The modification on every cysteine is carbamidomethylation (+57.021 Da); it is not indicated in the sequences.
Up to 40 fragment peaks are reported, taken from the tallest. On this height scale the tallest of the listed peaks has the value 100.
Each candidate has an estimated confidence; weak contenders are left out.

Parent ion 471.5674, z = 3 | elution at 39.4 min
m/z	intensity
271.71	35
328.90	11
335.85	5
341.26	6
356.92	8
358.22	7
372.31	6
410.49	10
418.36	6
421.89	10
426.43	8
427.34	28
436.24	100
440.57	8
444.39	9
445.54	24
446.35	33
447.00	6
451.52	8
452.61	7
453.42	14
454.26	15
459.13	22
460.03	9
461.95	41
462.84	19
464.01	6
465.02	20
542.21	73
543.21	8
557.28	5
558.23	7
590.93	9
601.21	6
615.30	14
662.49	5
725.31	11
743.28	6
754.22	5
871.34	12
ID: EHVETFQPGVNR
Conf.: 0.35
Other possibilities: VSNLQMYDTVSR, probability 0.15
More than one peptide fits the precursor and some of the fragments.
Measured neutral mass: 1411.680 Da
Fragment assignments for the leading candidate: 542.21 y5, 271.71 y5^2, 335.85 y6^2 +Q, 743.28 b6, 372.31 b6^2, 871.34 b7 +Q, 436.24 b7^2, 725.31 b6-H2O, 427.34 b7-H2O^2 or y4-H2O, 543.21 y5 isotope

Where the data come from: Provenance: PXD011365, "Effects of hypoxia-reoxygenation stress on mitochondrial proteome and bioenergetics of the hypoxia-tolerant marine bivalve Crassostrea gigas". The sample originates from Magallana gigas. Conditions of this sample: material: gill mitochondria; extract: phosphoprotein-enriched mitochondrial proteins. The digestion used trypsin. The data were collected using CID fragmentation. Fragment m/z values are accurate only to about 0.5.